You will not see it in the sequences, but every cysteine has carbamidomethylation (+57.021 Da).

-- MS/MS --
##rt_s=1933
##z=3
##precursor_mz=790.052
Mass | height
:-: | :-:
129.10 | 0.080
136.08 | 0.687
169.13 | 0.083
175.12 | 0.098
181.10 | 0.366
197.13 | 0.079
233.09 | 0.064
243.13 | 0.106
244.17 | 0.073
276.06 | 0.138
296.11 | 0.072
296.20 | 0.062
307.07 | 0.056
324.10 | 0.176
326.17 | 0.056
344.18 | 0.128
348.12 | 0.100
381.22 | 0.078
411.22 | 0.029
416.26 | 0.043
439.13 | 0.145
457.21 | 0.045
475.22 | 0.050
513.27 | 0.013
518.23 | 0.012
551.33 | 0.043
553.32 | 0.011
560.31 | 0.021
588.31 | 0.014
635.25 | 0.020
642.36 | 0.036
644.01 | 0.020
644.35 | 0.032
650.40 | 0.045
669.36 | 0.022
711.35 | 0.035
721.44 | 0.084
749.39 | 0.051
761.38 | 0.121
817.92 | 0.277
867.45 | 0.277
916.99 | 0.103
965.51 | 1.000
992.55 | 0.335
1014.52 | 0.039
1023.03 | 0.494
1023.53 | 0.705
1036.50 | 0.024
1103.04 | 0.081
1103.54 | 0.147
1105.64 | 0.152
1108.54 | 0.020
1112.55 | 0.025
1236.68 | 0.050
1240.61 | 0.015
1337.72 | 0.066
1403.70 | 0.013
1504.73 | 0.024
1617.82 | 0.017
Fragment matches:
136.08	Y immonium
169.13	internal PV-CO
175.12	y1
197.13	internal PV
276.06	internal CD
296.11	a2
296.20	internal PVV
324.10	b2
411.22	internal DPVV
416.26	y3
439.13	b3
635.25	b5
642.36	y5
644.01	y16+++
644.35	y16+++ iso1
761.38	y12++
817.92	y13++
867.45	y14++
916.99	y15++
965.51	y16++
1014.52	y17-NH3++
1023.03	y17++
1023.53	y17++ iso1
1103.04	y18++
1103.54	y18++ iso1
1112.55	y9-NH3
1240.61	y10-NH3
1504.73	y12-NH3
Top hit: YCDPVVLTYQAERMPEQIR
ID confidence: high
Formula: C103H162N28O32S2; Calculated monoisotopic mass: 2367.1351 Da; Intensity explained: 69%; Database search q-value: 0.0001; Protein: CCR4-NOT transcription complex subunit 1 (CNOT1, A5YKK6); Location: 1540-1558; Measured neutral mass: 2367.134 Da; Residues whose order the peaks leave open: T8-M14, P15-E16, Q17-I18

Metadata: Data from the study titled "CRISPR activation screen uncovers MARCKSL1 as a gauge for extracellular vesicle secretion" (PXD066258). Source species: Homo sapiens. Cleavage enzyme: trypsin. These are HCD spectra.